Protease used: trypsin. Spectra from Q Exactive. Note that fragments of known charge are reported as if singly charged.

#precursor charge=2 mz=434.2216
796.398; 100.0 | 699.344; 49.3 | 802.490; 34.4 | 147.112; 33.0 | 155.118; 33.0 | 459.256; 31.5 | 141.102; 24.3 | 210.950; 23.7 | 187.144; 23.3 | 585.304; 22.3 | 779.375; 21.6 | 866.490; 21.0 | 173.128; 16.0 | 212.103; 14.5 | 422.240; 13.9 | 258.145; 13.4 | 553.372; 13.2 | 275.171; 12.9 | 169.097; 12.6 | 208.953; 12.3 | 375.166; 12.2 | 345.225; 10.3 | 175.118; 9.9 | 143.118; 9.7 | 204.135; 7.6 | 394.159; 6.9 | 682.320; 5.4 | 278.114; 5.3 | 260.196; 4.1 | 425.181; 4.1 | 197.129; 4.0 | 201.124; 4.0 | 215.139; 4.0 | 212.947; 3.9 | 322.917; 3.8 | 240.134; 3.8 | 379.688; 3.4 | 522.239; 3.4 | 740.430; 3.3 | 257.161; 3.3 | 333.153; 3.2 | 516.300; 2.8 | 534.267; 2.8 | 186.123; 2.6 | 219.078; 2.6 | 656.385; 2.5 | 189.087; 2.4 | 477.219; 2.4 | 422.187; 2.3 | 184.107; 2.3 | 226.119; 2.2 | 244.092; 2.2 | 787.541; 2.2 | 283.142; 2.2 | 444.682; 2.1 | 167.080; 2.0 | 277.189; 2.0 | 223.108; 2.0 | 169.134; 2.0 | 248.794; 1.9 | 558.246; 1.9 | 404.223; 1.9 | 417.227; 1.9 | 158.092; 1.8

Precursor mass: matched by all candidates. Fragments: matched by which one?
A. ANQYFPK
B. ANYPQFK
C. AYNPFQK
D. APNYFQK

APNYFQK, listed as D. Matches (b and y ions) = 2 for A, 3 for B, 4 for C and 8 for D.

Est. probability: 0.99
Matched peaks:
141.102 a2
147.112 y1
169.097 b2
184.107 internal-PN-CO
212.103 internal-PN
257.161 y2-H2O
258.145 y2-NH3
275.171 y2
278.114 internal-NY
283.142 b3
375.166 internal-PNY
422.240 y3
425.181 internal-NYF
585.304 y4
682.320 y5-NH3
699.344 y5
779.375 y6-NH3
796.398 y6